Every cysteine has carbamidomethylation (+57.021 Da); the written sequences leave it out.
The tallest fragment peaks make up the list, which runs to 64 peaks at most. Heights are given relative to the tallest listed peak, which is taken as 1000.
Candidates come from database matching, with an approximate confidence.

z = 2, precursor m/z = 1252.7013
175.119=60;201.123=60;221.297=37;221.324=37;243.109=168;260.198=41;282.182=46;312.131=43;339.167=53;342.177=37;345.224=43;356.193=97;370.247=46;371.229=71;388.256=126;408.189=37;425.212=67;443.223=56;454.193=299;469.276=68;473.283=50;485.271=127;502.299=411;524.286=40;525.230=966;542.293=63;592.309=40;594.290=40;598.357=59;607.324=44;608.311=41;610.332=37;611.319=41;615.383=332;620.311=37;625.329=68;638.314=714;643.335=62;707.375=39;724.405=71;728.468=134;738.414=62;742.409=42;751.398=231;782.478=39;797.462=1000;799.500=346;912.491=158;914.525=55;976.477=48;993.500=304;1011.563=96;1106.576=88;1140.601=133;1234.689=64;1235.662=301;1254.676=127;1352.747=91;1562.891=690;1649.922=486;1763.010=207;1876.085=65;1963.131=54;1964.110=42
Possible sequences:
1. VTVNQSLLSPLVLEVDPNIQAVR (0.90)
Modified residues: none; Theoretical neutral mass: 2503.4010 Da; Precursor error: -5.2 ppm; Explained intensity: 40%; Bonds covered: 14 of 22; Protein: Keratin, type II cytoskeletal 8 (KRT8, P05787); Protein positions: 66-88; Taxon: Homo sapiens; Order not fixed by the main ion series: V1-T2, V3-Q5, P10-L11, V12-L13, P17-I19, A21-V22
Matched peaks: 175.119: y1; 201.123: b2; 243.109: internal-NQ; 282.182: b3-H2O; 342.177: internal-VNQ; 345.224: y3; 356.193: internal-NIQ; 443.223: internal-TVNQ; 473.283: y4; 524.286: b5-H2O; 542.293: b5; 611.319: b6-H2O; 724.405: b7-H2O; 742.409: b7; 797.462: y7; 912.491: y8; 1011.563: y9; 1140.601: y10; 1352.747: y12; 1562.891: y14; 1649.922: y15; 1763.010: y16; 1876.085: y17; 1963.131: y18

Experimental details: Sample origin: Homo sapiens. Conditions of this sample: material: liver tissue; method: LC-MS/MS, Q Exactive HF. Ion dissociation was performed by HCD.